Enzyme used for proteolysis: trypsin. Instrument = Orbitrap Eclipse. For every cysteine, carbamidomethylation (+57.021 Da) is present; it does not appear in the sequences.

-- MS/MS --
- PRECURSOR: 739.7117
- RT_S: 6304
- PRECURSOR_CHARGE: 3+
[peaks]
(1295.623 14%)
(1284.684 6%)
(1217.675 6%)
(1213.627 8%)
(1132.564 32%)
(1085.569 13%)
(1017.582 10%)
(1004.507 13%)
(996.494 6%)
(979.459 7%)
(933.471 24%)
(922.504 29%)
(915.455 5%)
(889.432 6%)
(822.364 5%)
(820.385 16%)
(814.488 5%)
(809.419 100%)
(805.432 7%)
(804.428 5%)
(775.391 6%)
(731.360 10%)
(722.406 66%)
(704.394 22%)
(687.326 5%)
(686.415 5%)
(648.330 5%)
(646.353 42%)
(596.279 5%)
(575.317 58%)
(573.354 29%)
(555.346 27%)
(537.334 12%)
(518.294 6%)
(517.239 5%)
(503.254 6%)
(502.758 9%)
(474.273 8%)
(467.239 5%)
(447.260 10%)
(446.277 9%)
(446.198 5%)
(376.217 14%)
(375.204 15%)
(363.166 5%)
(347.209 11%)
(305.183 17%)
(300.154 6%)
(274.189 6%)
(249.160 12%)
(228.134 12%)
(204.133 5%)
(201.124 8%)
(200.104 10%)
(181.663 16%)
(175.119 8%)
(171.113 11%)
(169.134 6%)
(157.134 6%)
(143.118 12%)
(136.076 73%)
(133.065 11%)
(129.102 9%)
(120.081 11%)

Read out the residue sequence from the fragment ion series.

The precursor appears at m/z 739.7117 with charge 3+; its neutral mass is 2216.113 Da.

Beginning at water plus a proton (19.018), read the y ions from the C-terminus:
y2 204.133: +185.115 = a gap consistent with G + K
y3 305.183: +101.050 = T
y4 376.217: +71.034 = A
y5 447.260: +71.043 = A
y6 518.294: +71.034 = A
y7 575.317: +57.023 = G
y8 646.353: +71.036 = A
y9 809.419: +163.066 = Y
y10 922.504: +113.085 = L/I
y11 1085.569: +163.065 = Y
y12 1213.627: +128.058 = Q
What is left from the last y ion to MH+: 1003.49 = an unresolved gap

b series (read from the N-terminus; start 1.007, a proton):
b2 171.113: +170.106 = a gap consistent with A + V, or G + L/I
b3 228.134: +57.021 = G
b4 375.204: +147.070 = F
b5 474.273: +99.069 = V
b? 820.385: +346.112 = a gap consistent with C(+57.02) + W
b? 933.471: +113.086 = L/I
b? 1004.507: +71.036 = A
b? 1132.564: +128.057 = Q
b? 1295.623: +163.059 = Y

Together the steps give <170.106>GFV<346.112>LAQYLYAGAAAT<185.115>, with each open stretch written as its mass. Read L as L or I.

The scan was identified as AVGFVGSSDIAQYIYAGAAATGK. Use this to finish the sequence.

AV weighs 170.106, for the gap of 170.106.
GSSD weighs 346.112, for the gap of 346.112.
GK weighs 185.116, for the gap of 185.115.
The whole peptide comes to 2216.111 Da, against 2216.113 measured.

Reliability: near certain, 99%
Fragment assignments: y2 204.13 | y3 305.18 | y4 376.22 | y5 447.26 | y6 518.29 | y7 575.32 | y8 646.35 | y9 809.42 | y10 922.50 | y11 1085.57 | y12 1213.63 | b2 171.11 | b3 228.13 | b4 375.20 | b5 474.27 | b9 820.39 | b10 933.47 | b11 1004.51 | b12 1132.56 | b13 1295.62 | y1-H2O 129.10 | b10-H2O 915.46 | a2 143.12 | a4 347.21 | a5 446.28 | internal AQ 200.10 | internal DIA 300.15 | internal AQY 363.17 | imm(F) 120.08 | imm(Y) 136.08